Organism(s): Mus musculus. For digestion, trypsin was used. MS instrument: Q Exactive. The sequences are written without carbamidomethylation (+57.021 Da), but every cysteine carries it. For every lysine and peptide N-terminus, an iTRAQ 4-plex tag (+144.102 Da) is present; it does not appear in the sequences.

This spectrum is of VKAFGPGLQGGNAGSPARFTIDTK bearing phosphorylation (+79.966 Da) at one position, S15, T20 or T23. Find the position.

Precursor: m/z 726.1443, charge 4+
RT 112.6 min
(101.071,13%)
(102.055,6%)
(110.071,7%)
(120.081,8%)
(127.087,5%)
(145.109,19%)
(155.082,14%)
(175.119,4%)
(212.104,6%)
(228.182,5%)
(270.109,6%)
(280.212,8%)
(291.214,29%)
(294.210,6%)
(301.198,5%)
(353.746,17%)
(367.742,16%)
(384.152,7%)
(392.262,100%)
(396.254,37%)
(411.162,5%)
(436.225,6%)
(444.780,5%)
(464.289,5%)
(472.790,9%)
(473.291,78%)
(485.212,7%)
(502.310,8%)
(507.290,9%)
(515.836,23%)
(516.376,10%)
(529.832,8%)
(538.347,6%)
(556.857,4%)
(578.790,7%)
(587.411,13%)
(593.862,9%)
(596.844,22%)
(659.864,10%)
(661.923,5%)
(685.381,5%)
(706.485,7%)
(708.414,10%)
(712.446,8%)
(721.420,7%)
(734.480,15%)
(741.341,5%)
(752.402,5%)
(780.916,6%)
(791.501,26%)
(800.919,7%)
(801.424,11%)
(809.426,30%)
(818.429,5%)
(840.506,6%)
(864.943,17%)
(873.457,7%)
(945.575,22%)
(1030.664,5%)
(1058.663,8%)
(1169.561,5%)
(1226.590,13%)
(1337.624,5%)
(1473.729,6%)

What is seen for y9++ at 596.844 and y5+ at 721.420 fits S15 and does not fit T20. The fragment evidence, y2+ at 392.262, y3+ at 507.290 and y9++ at 596.844, agrees with S15 but not with T23. The site turns out to be S15: VKAFGPGLQGGNAGS[+79.9663]PARFTIDTK.

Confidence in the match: probable, 90%
Ion assignments: imm(Q) (101.071) | imm(F) (120.081) | GP-CO internal (127.087) | cleaved tag (145.109) | GP internal (155.082) | GPG internal (212.104) | y1+ (291.214) | b3++ (294.210) | b4++ (367.742) | y2+ (392.262) | b5++ (396.254) | b6++ (444.780) | b7-H2O++ (464.289) | b7++ (473.291) | y3+ (507.290) | b2+ (516.376) | b8++ (529.832) | b3+ (587.411) | b9++ (593.862) | y9++ (596.844) | y11-H3PO4++ (659.864) | a4+ (706.485) | y5+ (721.420) | b4+ (734.480) | y13-H3PO4++ (752.402) | y14-H3PO4++ (780.916) | b5+ (791.501) | y15-H3PO4++ (809.426) | y16-H3PO4++ (873.457) | b7+ (945.575) | a8+ (1030.664) | b8+ (1058.663)